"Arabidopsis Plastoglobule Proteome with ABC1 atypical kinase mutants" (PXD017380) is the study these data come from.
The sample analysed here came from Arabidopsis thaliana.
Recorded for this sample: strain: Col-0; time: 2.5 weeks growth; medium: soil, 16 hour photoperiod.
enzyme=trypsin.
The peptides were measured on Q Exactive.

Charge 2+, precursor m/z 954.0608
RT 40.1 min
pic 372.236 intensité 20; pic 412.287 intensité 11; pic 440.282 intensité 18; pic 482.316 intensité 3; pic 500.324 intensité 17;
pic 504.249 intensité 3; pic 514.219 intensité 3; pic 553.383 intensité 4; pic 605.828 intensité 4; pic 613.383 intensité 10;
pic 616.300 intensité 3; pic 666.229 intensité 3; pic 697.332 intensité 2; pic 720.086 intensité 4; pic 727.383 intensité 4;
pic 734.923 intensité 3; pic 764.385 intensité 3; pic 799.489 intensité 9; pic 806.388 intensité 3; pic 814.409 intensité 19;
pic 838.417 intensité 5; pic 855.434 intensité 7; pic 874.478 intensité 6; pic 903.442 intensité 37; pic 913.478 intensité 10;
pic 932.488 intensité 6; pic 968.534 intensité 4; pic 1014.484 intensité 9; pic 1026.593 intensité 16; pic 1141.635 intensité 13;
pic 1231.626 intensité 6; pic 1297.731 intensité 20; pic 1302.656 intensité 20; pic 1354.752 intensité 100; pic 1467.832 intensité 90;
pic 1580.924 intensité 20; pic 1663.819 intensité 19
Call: LAAAILGGVDNIWIKPGAK
Confidence: fairly confident
Close rivals: none
Modifications: none | Calculated mass: 1906.1040 Da | Precursor mass error: +1.6 ppm | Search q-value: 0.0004
Peak identities: 500.32 = y5+, 799.49 = y7+, 1026.59 = y9+, 1141.64 = y10+, 1297.73 = y12+, 1354.75 = y13+, 1467.83 = y14+, 1580.92 = y15+, 440.28 = b5+